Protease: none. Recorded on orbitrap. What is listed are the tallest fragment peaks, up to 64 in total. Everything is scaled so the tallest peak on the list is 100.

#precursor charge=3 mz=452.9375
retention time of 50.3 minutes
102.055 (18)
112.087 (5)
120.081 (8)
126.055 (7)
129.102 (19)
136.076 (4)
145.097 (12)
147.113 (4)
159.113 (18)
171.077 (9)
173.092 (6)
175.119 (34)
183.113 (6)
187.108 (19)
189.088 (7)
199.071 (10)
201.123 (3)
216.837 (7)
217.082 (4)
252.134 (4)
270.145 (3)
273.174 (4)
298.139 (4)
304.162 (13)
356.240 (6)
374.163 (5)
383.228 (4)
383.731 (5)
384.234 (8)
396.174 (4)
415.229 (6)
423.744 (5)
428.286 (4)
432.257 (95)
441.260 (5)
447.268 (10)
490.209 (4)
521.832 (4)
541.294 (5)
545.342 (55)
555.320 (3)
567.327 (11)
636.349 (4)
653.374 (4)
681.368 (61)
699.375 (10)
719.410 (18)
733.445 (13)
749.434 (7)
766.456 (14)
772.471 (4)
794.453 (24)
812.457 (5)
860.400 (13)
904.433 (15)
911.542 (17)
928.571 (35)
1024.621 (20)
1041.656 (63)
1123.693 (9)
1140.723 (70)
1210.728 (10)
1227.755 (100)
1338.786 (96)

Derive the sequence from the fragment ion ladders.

From precursor m/z 452.9375 and charge 3+, the neutral mass comes to 1355.791 Da.

Beginning at water plus a proton (19.018), read the y ions from the C-terminus:
y1 175.119: +156.101 = R
y2 304.162: +129.043 = E
y3 432.257: +128.095 = K
y4 545.342: +113.085 = L/I
y6 772.471: +227.129 = a mass that would fit A + R, or L/I + N, or Q + V
y7 928.571: +156.100 = R
y8 1041.656: +113.085 = L/I
y9 1140.723: +99.067 = V
y10 1227.755: +87.032 = S
Mass difference, last y ion to MH+: 129.04 = E

b ladder as read from the N-terminus, with a proton (1.007) as the base:
b2 217.082: +216.075 = a mass that would fit C + L/I, or D + T, or E + S
b? 699.375: +482.293 = a gap, not read here
b? 812.457: +113.082 = L/I

Between the cleavages of b 699.375 and y 772.471, by the precursor mass: 114.04 = N

The assignment is ESVLRNIIKER, and calculation gives its mass as 1355.788 Da. These steps cannot tell L from I.

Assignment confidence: 99%
Annotated peaks: 102.055 [a1]; 112.087 [imm(R-17)]; 159.113 [int. SV-28]; 175.119 [y1]; 187.108 [int. SV]; 189.088 [a2]; 199.071 [b2-18]; 217.082 [b2]; 273.174 [y4(2+)]; 298.139 [b3-18]; 304.162 [y2]; 384.234 [int. LRN]; 415.229 [y3-17]; 432.257 [y3]; 545.342 [y4]; 567.327 [b5-18]; 681.368 [b6-18]; 699.375 [b6]; 772.471 [y6]; 794.453 [b7-18]; 812.457 [b7]; 911.542 [y7-17]; 928.571 [y7]; 1024.621 [y8-17]; 1041.656 [y8]; 1123.693 [y9-17]; 1140.723 [y9]; 1210.728 [y10-17]; 1227.755 [y10]